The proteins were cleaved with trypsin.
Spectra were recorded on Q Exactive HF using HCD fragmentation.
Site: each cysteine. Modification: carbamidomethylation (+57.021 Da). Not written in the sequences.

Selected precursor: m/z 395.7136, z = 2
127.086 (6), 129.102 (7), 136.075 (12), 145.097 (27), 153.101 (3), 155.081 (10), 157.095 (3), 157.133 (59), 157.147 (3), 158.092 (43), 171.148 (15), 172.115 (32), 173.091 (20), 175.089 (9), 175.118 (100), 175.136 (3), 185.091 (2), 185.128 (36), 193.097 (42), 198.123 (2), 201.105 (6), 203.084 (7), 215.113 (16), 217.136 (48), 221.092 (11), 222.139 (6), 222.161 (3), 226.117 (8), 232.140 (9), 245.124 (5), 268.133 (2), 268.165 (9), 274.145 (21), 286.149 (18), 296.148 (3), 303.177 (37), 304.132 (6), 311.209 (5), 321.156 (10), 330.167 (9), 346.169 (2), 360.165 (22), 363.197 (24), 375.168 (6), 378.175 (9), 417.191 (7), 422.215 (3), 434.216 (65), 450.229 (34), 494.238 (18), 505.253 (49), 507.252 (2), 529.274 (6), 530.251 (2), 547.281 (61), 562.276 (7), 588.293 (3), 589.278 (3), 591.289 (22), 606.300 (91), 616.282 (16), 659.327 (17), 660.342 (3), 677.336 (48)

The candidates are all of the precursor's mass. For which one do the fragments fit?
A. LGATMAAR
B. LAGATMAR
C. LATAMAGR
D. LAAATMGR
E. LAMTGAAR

C, which is LATAMAGR.

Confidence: very high, 99%
Peaks accounted for: 175.118 = y1+; 232.140 = y2+; 303.177 = y3+; 434.216 = y4+; 505.253 = y5+; 606.300 = y6+; 677.336 = y7+; 185.128 = b2+; 158.092 = y1-NH3+; 215.113 = y2-NH3+; 286.149 = y3-NH3+; 417.191 = y4-NH3+; 588.293 = y6-H2O+; 589.278 = y6-NH3+; 659.327 = y7-H2O+; 330.167 = y7-H2O++; 268.165 = b3-H2O+; 157.133 = a2+; 145.097 = internal-AT-CO; 155.081 = internal-AT-H2O; 173.091 = internal-AT; 175.089 = internal-AM-CO; 203.084 = internal-AM; 304.132 = internal-TAM; 375.168 = internal-ATAM